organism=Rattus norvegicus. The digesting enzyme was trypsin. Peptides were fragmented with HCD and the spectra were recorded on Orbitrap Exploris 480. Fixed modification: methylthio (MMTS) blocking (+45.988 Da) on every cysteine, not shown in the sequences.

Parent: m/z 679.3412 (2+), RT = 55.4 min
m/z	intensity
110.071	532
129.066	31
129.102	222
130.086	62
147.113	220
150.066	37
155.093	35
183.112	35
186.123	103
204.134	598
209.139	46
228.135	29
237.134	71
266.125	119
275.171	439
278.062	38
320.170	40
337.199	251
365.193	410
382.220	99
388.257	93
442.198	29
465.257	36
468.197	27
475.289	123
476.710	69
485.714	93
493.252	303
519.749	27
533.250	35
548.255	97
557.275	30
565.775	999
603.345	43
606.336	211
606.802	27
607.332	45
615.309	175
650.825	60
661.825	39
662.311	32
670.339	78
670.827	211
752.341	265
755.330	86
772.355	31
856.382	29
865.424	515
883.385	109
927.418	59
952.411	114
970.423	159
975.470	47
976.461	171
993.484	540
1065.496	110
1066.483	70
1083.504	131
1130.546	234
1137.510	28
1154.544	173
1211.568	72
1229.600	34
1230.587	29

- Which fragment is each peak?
  147.113 [y1 +K], 204.134 [y2 +G], 275.171 [y3 +A], 388.257 [y4 +L], 475.289 [y5 +S], 603.345 [y6 +Q], 752.341 [y7 +C], 865.424 [y8 +L], 993.484 [y9 +Q], 1130.546 [y10 +H], 565.775 [y10 2+], 1229.600 [y11 +V], 615.309 [y11 2+], 650.825 [y12 2+ +A], 129.066 [b2 +GA], 228.135 [b3 +V], 365.193 [b4 +H], 493.252 [b5 +Q], 606.336 [b6 +L], 755.330 [b7 +C], 883.385 [b8 +Q], 442.198 [b8 2+], 970.423 [b9 +S], 485.714 [b9 2+], 1083.504 [b10 +L], 1154.544 [b11 +A], 1211.568 [b12 +G], 129.102 [y1-H2O], 130.086 [y1-NH3], 186.123 [y2-H2O], 975.470 [y9-H2O], 976.461 [y9-NH3], 606.802 [y11-NH3 2+], 952.411 [b9-H2O], 476.710 [b9-H2O 2+], 1065.496 [b10-H2O], 1066.483 [b10-NH3], 533.250 [b10-H2O 2+], 1137.510 [b11-NH3], 337.199 [a4], 465.257 [a5], 670.339 [precursor-H2O 2+], 670.827 [precursor-NH3 2+], 209.139 [VH-CO internal], 237.134 [VH internal], 266.125 [HQ internal], 278.062 [CQ internal], 110.071 [imm H]

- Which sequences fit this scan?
  GAVHQLCQSLAGK
Conf.: almost certain, 99%